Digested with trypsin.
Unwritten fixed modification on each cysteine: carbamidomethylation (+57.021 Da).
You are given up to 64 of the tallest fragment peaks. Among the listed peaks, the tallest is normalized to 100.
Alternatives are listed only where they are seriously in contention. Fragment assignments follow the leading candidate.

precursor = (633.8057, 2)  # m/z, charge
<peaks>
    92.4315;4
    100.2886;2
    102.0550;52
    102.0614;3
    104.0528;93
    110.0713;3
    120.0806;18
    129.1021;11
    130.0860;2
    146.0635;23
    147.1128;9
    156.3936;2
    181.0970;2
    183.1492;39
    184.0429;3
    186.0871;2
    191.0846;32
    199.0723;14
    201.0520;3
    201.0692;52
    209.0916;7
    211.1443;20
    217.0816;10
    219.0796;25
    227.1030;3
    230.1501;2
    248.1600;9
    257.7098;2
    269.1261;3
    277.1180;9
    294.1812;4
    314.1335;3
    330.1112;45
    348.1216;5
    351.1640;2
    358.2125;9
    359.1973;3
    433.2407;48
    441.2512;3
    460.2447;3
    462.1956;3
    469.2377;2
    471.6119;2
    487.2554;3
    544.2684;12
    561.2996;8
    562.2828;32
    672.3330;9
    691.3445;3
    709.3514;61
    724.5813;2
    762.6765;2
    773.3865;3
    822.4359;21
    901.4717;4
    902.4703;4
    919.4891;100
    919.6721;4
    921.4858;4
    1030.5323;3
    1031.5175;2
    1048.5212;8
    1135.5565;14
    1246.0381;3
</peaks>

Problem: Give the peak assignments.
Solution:
y1 +K 147.1128
y2 +T 248.1600
y4 +GQ 433.2407
y5 +E 562.2828
y6 +F 709.3514
y7 +L 822.4359
y8 +P 919.4891
y8^2 460.2447
y9 +E 1048.5212
y10 +S 1135.5565
b2 +MS 219.0796
b3 +E 348.1216
y1-H2O 129.1021
y1-NH3 130.0860
y2-H2O 230.1501
y3-H2O 358.2125
y5-H2O 544.2684
y6-H2O 691.3445
y8-H2O 901.4717
b2-H2O 201.0692
b3-H2O 330.1112
a2 191.0846
internal-PL-CO 183.1492
internal-GQ 186.0871
internal-SE-H2O 199.0723
internal-EP-H2O 209.0916
internal-PL 211.1443
internal-SE 217.0816
internal-EP 227.1030
internal-FE 277.1180
internal-SEP 314.1335
internal-FEGQ 462.1956
internal-EPLF 487.2554
internal-PLFEGQ 672.3330
immonium E 102.0550
immonium M 104.0528
immonium F 120.0806
y8-H2O+i 902.4703

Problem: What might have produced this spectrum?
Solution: MSEPLFEGQTK
Certainty: very high, 99%
Close rivals: none in contention

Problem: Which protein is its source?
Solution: DNA gyrase subunit B (gyrB, P55992, Helicobacter pylori), residues 325 to 335.

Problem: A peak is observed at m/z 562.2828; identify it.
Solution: At m/z 562.2828: y5, corresponding to the last 5 residues (EGQTK), charge 1+.

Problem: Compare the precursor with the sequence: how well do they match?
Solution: Calc. m/z 633.8054, error +0.5 ppm.